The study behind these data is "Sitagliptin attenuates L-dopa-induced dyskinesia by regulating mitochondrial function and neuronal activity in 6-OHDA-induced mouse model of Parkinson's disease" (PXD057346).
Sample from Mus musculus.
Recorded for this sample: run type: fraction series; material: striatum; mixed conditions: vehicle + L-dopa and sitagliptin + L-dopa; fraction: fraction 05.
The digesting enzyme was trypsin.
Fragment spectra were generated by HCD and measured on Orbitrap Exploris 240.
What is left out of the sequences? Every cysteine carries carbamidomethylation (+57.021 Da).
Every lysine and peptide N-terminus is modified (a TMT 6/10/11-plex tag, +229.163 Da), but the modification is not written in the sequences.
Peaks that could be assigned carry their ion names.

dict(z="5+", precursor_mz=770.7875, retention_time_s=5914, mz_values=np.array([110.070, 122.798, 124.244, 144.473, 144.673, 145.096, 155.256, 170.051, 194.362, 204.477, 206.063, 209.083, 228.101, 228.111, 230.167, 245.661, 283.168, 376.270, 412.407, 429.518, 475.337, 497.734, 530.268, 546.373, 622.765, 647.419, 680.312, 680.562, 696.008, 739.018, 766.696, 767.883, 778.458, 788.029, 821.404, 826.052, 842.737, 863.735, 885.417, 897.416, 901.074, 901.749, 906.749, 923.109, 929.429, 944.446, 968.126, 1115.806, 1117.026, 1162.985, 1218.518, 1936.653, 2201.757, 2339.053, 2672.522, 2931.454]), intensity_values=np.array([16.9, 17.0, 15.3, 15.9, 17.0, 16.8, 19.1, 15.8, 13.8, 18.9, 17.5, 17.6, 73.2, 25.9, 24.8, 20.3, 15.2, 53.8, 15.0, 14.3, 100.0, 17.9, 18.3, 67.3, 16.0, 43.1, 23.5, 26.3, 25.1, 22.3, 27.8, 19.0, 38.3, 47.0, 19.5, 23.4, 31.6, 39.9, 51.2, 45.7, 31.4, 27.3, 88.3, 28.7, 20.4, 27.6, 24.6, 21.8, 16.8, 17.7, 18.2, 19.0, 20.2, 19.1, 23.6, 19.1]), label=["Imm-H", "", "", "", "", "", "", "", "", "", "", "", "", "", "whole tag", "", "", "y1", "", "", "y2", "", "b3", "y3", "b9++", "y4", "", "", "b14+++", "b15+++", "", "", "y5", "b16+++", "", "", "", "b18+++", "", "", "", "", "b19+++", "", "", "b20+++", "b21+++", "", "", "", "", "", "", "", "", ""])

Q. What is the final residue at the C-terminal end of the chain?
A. That is lysine (K).

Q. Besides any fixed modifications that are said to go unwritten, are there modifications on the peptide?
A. Yes, it has oxidation on M4 and oxidation on M16.

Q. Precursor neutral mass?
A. In daltons, 3848.901, from (m/z − 1.00728) × 5.

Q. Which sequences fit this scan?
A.
1. GQDM(ox)ETEAHQNKLEEM(ox)INELAVAMTAVK, 0.95

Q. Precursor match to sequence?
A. From the calculated m/z, 770.7986, an error of -14.4 ppm follows.

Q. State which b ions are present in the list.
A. b3, b9, b14, b15, b16, b18, b19, b20 and b21.

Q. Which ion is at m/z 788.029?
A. The ion b16+++ gives the peak at m/z 788.029; it corresponds to the first 16 residues (GQDMETEAHQNKLEEM), charge 3+.

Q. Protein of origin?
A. Transmembrane emp24 domain-containing protein 2 (Tmed2, Q9R0Q3), residues 118 to 145.